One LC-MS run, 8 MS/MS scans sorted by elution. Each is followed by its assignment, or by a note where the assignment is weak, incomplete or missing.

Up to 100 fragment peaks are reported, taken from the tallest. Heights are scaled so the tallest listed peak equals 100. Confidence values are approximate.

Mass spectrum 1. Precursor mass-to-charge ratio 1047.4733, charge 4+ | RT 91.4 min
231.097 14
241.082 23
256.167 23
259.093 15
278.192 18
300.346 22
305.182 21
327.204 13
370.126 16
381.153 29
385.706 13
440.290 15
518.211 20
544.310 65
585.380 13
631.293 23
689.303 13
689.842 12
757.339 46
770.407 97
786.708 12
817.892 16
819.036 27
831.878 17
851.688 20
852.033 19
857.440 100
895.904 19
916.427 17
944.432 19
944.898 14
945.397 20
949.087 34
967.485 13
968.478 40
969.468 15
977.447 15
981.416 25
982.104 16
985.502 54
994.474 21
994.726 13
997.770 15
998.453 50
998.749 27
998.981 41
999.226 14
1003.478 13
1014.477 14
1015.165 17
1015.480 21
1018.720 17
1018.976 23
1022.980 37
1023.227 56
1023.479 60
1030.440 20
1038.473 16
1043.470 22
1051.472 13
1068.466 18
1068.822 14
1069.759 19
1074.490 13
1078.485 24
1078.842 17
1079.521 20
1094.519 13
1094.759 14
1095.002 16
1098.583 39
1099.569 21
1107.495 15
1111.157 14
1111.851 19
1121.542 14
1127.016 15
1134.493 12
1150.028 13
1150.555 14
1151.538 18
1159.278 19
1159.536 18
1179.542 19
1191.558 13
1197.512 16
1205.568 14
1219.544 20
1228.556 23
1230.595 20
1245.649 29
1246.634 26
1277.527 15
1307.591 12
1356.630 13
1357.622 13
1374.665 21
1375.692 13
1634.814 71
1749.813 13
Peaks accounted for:
305.182: y3
381.153: b3
385.706: y8 2+
518.211: b4
544.310: y6
631.293: b5
689.303: b12-H3PO4 2+
757.339: b7-H3PO4
770.407: y8
817.892: y15 2+
831.878: b15-H3PO4 2+
851.688: b22 3+
857.440: y9
895.904: b16-H3PO4 2+
944.432: b17-H3PO4 2+
944.898: b16 2+
945.397: b16 2+ isotope
967.485: y10-H2O
968.478: y10-NH3
981.416: b25 3+
985.502: y10
994.474: y18 2+
1018.720: y36 4+
1018.976: y36 4+ isotope
1022.980: p-H3PO4 4+
1023.227: p-H3PO4 4+ isotope
1023.479: p-H3PO4 4+ 2nd isotope
1030.440: b26 3+
1051.472: b19-H3PO4 2+
1098.583: y11
1150.028: y21 2+
1205.568: y22-NH3 2+
1245.649: y12
1356.630: y25 2+
1374.665: y13
1634.814: y15
1749.813: y16
Match: DQHHLGS(+79.97)PSRLS(+79.97)VGEQPDVTHDPYEFLQSPEPAASAK
Posterior probability: 60%
Other possibilities: DQHHLGS(+79.97)PS(+79.97)RLSVGEQPDVTHDPYEFLQSPEPAASAK, 35%
Localization is not certain.

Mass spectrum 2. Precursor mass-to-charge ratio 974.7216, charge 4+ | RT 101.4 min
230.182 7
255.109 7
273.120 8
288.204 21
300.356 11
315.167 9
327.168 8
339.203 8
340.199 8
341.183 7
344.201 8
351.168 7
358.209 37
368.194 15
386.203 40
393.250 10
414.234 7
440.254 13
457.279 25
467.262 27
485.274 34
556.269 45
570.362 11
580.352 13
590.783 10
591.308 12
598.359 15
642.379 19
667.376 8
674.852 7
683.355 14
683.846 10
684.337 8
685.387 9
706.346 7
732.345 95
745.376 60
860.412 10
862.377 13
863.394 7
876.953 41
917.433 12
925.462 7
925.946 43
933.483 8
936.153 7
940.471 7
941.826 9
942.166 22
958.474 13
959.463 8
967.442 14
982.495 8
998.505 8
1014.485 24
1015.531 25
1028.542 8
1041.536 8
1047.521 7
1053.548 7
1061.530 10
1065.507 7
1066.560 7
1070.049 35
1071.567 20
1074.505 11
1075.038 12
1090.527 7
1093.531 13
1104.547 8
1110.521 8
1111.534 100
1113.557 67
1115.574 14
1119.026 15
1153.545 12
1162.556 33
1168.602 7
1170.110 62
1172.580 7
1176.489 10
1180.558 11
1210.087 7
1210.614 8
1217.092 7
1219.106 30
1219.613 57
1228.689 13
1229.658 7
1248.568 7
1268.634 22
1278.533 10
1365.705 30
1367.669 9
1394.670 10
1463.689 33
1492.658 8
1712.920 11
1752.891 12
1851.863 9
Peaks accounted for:
288.204: y2
386.203: y3-NH3
591.308: y5
683.355: y13-H3PO4 2+
706.346: y6
732.345: y13 2+
862.377: b8
967.442: b18-H2O 2+
998.505: y9-NH3
1015.531: y9
1065.507: b20-H2O 2+
1074.505: b20 2+
1172.580: b22-H2O 2+
1217.092: b23 2+
1268.634: y12-H3PO4
1365.705: y13-H3PO4
1463.689: y13
Match: ESTEASKEPS(+79.97)PTKTPTISPVITAPPSS(+79.97)PVLDTSDIR
Posterior probability: 25%
Other possibilities: ESTEASKEPSPTKTPTIS(+79.97)PVITAPPSS(+79.97)PVLDTSDIR, 10%; ESTEASKEPS(+79.97)PTKTPTISPVITAPPS(+79.97)SPVLDTSDIR, 5%; ESTEASKEPSPTKT(+79.97)PTISPVITAPPSS(+79.97)PVLDTSDIR, 5%
Localization is not certain.

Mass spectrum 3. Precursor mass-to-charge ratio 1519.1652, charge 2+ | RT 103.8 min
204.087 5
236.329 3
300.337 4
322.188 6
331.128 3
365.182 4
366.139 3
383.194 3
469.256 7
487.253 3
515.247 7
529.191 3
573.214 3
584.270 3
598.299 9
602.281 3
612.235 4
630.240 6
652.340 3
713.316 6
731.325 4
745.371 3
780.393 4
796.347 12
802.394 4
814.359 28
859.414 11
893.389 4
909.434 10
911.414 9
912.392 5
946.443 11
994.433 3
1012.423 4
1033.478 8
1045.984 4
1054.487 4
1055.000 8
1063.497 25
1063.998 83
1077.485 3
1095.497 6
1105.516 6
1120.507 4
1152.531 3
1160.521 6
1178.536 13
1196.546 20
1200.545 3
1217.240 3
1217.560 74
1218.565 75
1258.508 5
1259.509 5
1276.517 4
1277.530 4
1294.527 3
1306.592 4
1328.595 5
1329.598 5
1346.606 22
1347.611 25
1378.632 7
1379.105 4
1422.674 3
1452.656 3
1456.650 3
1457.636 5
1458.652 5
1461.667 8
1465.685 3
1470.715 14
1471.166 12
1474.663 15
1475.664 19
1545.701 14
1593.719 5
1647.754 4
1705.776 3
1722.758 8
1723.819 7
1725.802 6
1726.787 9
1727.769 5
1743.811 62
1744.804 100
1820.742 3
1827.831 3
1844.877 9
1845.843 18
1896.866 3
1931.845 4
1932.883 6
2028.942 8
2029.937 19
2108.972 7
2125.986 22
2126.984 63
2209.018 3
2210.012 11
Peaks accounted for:
322.188: y2
331.128: internal GSGE
383.194: internal PPST
469.256: y3
487.253: a6
515.247: b6
584.270: b7-H2O
598.299: y4
602.281: b7
713.316: b8-H2O
731.325: b8
745.371: y5
802.394: y6
814.359: b9-H3PO4
859.414: y7
911.414: b10-H3PO4
946.443: y8
1033.478: y9
1054.487: y20-H2O 2+
1063.497: y20 2+
1095.497: b12-H3PO4
1120.507: y10
1196.546: b13-H3PO4
1200.545: y11-NH3
1217.560: y11
1218.565: y11 isotope
1276.517: b13-H2O
1277.530: b13-H2O isotope
1294.527: b13
1328.595: y12-H2O
1329.598: y12-H2O isotope
1346.606: y12
1347.611: y12 isotope
1456.650: y13-H2O
1457.636: y13-NH3
1458.652: y13-NH3 isotope
1465.685: b16-H3PO4
1474.663: y13
1475.664: y13 isotope
1545.701: y14
1725.802: y16-H2O
1726.787: y16-NH3
1743.811: y16
1744.804: y16 isotope
1820.742: b18
1827.831: y17-NH3
2028.942: y19
2108.972: y20-NH3
2125.986: y20
2209.018: y21-H3PO4
Match: AIGSGESET(+79.97)PPSTPTAQEPSSSGGFEFFR
Posterior probability: 99%
Other possibilities: none close

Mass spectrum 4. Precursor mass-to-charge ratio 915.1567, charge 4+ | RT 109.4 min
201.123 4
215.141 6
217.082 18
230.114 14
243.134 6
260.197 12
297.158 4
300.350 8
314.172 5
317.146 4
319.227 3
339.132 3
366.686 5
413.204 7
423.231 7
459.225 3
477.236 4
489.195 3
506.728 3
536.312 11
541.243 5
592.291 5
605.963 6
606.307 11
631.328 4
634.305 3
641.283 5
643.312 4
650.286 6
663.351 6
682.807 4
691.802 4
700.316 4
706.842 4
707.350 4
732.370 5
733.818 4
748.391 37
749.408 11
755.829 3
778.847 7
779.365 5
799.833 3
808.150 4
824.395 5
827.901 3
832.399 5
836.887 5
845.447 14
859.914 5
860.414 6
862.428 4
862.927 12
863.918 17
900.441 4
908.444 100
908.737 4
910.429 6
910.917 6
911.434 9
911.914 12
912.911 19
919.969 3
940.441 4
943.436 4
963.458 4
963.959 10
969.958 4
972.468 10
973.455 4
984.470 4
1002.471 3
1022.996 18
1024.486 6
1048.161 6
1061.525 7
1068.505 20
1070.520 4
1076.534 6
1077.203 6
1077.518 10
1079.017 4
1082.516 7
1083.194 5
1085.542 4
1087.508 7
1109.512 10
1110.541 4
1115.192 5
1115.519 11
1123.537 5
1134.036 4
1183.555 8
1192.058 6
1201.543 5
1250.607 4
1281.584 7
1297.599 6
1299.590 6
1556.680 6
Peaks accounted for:
217.082: b2
260.197: y2
297.158: internal QPA
489.195: internal PDFE
536.312: y4
605.963: y15 3+
631.328: y10 2+
634.305: y5-NH3
748.391: y6
824.395: y13 2+
859.914: y14 2+
860.414: y14 2+ isotope
908.444: y15 2+
963.458: y16-H2O 2+
963.959: y16-NH3 2+
972.468: y16 2+
1022.996: y17 2+
1061.525: b10-H3PO4
1079.017: y18-NH3 2+
1087.508: y18 2+
1297.599: y22-H2O 2+
Match: TDPS(+79.97)LDLHSLS(+79.97)SAETQPAQEELREDPDFEIK
Posterior probability: 25%
Other possibilities: TDPS(+79.97)LDLHSLSS(+79.97)AETQPAQEELREDPDFEIK, 25%; TDPSLDLHS(+79.97)LSS(+79.97)AETQPAQEELREDPDFEIK, 15%; TDPSLDLHS(+79.97)LS(+79.97)SAETQPAQEELREDPDFEIK, 15%
Localization is not certain.

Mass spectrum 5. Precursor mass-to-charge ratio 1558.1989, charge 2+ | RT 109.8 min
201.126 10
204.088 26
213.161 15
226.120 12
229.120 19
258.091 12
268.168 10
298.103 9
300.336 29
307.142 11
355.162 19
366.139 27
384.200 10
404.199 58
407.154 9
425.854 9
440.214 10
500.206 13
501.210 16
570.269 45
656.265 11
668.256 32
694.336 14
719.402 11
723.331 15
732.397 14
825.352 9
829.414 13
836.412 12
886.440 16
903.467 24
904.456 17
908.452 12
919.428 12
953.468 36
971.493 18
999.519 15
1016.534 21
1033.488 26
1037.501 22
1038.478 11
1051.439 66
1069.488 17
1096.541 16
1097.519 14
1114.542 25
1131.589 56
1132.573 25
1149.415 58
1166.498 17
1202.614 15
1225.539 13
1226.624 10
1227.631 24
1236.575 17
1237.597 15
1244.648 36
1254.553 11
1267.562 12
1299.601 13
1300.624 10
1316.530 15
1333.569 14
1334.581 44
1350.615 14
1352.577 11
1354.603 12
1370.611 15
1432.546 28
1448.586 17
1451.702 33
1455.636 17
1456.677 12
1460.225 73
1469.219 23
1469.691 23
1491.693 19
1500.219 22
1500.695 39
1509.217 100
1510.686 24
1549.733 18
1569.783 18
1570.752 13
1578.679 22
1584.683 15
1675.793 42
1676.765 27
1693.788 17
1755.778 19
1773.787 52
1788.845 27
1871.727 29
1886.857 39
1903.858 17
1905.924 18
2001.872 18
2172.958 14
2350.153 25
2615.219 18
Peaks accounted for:
201.126: internal ID-CO
213.161: b2
229.120: internal ID
258.091: internal PC(+57.02)
307.142: y2
404.199: y3
440.214: internal PVEN
570.269: y5-H3PO4
668.256: y5
732.397: b6
829.414: b7-NH3
886.440: b8-NH3
903.467: b8
999.519: b9-NH3
1016.534: b9
1051.439: y9-H3PO4
1114.542: b10-NH3
1131.589: b10
1132.573: b21-NH3 2+
1149.415: y9
1226.624: b11-H2O
1227.631: b11-NH3
1244.648: b11
1334.581: y12-H3PO4
1432.546: y12
1448.586: y13-H3PO4
1509.217: p-H3PO4 2+
1773.787: y16-H3PO4
1871.727: y16
1886.857: y17-H3PO4
2001.872: y18-H3PO4
2350.153: b22-H3PO4
Match: VLLNEYNGIDLPVENPADGTRS(+79.97)PS(+79.97)PC(+57.02)K
Posterior probability: 85%
Other possibilities: none close

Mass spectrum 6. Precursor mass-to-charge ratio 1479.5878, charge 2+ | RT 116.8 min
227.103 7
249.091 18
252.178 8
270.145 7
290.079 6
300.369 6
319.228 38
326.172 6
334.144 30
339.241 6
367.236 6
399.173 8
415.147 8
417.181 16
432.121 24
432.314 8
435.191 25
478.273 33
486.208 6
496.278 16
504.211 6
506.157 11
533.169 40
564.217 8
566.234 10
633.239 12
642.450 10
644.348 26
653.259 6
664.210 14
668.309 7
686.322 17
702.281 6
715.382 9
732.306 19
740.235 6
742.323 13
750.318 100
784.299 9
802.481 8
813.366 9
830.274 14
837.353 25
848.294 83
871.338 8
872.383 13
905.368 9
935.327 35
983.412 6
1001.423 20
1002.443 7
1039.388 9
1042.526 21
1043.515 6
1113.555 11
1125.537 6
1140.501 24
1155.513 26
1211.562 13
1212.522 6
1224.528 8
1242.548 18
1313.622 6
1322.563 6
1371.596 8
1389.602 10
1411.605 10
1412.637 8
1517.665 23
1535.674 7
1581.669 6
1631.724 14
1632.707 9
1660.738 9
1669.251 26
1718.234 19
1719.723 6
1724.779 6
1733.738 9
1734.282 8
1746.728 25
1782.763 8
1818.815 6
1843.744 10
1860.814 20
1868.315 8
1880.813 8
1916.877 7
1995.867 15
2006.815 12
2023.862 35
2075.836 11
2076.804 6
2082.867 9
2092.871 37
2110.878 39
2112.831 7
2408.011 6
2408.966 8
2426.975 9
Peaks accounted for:
249.091: internal TM(+15.99)
334.144: y3-H3PO4
417.181: internal PSMT
432.121: y3
435.191: y4-H3PO4
533.169: y4
564.217: internal PSMTM(+15.99)
566.234: y5-H3PO4
653.259: y6-H3PO4
664.210: y5
750.318: y7-H3PO4
784.299: y7-CH4SO
830.274: y7-H2O
837.353: y8-H3PO4
848.294: y7
905.368: b9
935.327: y8
1001.423: b10-NH3
1155.513: b11
1224.528: b12-H2O
1242.548: b12
1371.596: b13-H2O
1389.602: b13
1517.665: b14
1631.724: b15
1746.728: b16
1843.744: b17-NH3
1860.814: b17
2006.815: b18-NH3
2023.862: b18
2092.871: b19-H2O
2110.878: b19
2408.011: b22-H2O
2408.966: b22-NH3
Match: DDGELGGNFLHSFQNDNYSPSMTM(+15.99)S(+79.97)V
Posterior probability: 98%
Other possibilities: none close

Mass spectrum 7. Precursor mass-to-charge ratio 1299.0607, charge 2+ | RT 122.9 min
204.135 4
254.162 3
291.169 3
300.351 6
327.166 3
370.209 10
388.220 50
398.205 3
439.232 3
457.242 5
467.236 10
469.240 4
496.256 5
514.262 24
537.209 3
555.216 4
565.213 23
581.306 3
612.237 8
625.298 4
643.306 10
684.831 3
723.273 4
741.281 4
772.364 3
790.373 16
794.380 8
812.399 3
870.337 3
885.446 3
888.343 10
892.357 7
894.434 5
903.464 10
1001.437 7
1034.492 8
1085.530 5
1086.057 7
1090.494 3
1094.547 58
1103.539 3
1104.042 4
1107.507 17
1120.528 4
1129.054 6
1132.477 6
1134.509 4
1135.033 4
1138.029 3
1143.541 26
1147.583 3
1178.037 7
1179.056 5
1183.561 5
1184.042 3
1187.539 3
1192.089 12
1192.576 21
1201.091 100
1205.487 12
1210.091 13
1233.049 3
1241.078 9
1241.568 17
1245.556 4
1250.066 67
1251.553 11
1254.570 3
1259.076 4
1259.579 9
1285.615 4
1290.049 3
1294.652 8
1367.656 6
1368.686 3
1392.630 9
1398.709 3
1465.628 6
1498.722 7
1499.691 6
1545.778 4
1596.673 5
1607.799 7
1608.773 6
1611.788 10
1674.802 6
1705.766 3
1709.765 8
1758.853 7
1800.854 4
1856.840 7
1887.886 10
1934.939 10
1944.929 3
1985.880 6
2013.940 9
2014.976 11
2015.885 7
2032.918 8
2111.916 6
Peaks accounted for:
204.135: y2
254.162: internal PR
291.169: y3
370.209: y4-H2O
388.220: y4
457.242: y5-H3PO4
467.236: b5-H3PO4
514.262: y6-H3PO4
537.209: y5-H2O
555.216: y5
565.213: b5
581.306: internal PRPTE
612.237: y6
643.306: y7-H3PO4
723.273: y7-H2O
741.281: y7
790.373: y8-H3PO4
794.380: b8-H3PO4
870.337: y8-H2O
888.343: y8
892.357: b8
903.464: y9-H3PO4
1001.437: y9
1034.492: y10-H3PO4
1094.547: y20-H3PO4 2+
1107.507: b11-H3PO4
1132.477: y10
1134.509: y20-H2O 2+
1135.033: y20-NH3 2+
1143.541: y20 2+
1147.583: y11-H3PO4
1178.037: y21-H3PO4 2+
1205.487: b11
1245.556: y11
1250.066: p-H3PO4 2+
1254.570: b12-H3PO4
1290.049: p-H2O 2+
1294.652: y12-H3PO4
1367.656: b13-H3PO4
1392.630: y12
1465.628: b13
1498.722: b14-H3PO4
1596.673: b14
1607.799: y15-H3PO4
1611.788: b15-H3PO4
1705.766: y15
1709.765: b15
1758.853: b16-H3PO4
1856.840: b16
1887.886: b17-H3PO4
1934.939: y18-H3PO4
1944.929: b18-H3PO4
1985.880: b17
2015.885: y18-NH3
2032.918: y18
2111.916: b19-H3PO4
Match: SGS(+79.97)PRPTEPTDFLMLFEGS(+79.97)PSGK
Posterior probability: 95%
Other possibilities: none close

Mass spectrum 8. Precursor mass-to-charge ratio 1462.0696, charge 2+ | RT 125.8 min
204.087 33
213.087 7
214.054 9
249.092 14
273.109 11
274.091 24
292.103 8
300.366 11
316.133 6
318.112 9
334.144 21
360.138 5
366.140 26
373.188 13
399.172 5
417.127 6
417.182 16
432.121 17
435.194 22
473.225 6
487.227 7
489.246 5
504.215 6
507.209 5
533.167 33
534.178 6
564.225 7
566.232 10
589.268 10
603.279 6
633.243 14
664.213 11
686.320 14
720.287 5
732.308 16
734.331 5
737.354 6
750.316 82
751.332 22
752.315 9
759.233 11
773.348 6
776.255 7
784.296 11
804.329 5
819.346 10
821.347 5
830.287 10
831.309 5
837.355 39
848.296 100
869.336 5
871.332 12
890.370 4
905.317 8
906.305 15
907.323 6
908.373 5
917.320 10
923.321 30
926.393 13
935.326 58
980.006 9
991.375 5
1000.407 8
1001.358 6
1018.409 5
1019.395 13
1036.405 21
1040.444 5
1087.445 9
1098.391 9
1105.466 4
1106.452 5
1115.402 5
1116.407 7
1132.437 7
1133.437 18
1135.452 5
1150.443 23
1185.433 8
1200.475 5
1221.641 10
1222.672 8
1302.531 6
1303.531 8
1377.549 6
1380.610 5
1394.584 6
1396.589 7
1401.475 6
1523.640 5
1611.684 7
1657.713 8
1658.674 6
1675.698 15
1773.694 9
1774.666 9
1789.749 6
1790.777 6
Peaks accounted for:
249.092: internal TM(+15.99)
316.133: internal PSM
318.112: internal GEM
334.144: y3-H3PO4
373.188: internal PFQ
417.127: b4
417.182: internal PSMT
432.121: y3
435.194: y4-H3PO4
489.246: internal NFLN
533.167: y4
566.232: y5-H3PO4
664.213: y5
750.316: y7-H3PO4
759.233: b8-NH3
776.255: b8
784.296: y7-CH4SO
830.287: y7-H2O
837.355: y8-H3PO4
848.296: y7
871.332: y8-CH4SO
905.317: b9-H2O
906.305: b9-NH3
917.320: y8-H2O
923.321: b9
935.326: y8
1000.407: y9-H3PO4
1036.405: b10
1087.445: y10-H3PO4
1098.391: y9
1132.437: b11-H2O
1133.437: b11-NH3
1150.443: b11
1185.433: y10
1303.531: y12-H3PO4
1377.549: b13-NH3
1394.584: b13
1675.698: y15-H3PO4
1773.694: y15
1789.749: y16-H3PO4
Match: DDGEMGGNFLNPFQSESYSPSMTM(+15.99)S(+79.97)V
Posterior probability: 98%
Other possibilities: none close

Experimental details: The sample was obtained from Homo sapiens. Experimental condition: strain: Jurkat (CD22BBz CAR clone) co-incubated with NALM6; material: cells; time: 15 min co-incubation; extract: phosphopeptides (TiO2 and Fe-NTA enrichment); fraction: high pH fraction 11. The peptides result from digestion with trypsin. MS2 spectra: HCD, acquired on Q Exactive HF-X.